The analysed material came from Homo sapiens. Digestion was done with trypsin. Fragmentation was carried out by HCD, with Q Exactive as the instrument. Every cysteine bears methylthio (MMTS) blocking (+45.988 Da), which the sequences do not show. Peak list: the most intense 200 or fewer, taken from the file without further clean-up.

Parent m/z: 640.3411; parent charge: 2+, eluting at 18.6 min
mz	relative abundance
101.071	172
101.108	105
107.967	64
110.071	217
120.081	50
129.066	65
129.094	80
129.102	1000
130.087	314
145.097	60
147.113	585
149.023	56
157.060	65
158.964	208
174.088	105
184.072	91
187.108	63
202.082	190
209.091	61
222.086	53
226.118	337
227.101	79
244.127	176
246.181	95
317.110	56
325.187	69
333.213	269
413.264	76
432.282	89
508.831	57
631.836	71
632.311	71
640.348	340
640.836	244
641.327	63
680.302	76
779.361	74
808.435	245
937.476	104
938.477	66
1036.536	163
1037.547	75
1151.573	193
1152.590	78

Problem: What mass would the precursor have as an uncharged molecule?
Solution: The calculation (m/z − 1.00728) × 2 returns 1278.668 Da.

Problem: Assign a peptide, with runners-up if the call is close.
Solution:
1. KDVETTSSVSVK, probability 0.99

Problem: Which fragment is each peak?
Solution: a1 = 101.108, y1-H2O = 129.102, y1-NH3 = 130.087, y1 = 147.113, internal SV = 187.108, b2-H2O = 226.118, b2-NH3 = 227.101, b2 = 244.127, y2 = 246.181, b3-H2O = 325.187, y3 = 333.213, y4 = 432.282, p-NH3(2+) = 631.836, y8 = 808.435, y9 = 937.476, y9 isotope = 938.477, y10 = 1036.536, y10 isotope = 1037.547, y11 = 1151.573

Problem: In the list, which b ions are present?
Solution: b2.

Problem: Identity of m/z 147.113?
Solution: Ion: y1. m/z: 147.113. Corresponds to the last residue (K), charge 1+.

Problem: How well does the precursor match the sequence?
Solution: Theory gives m/z 640.3406; the error is then +0.7 ppm.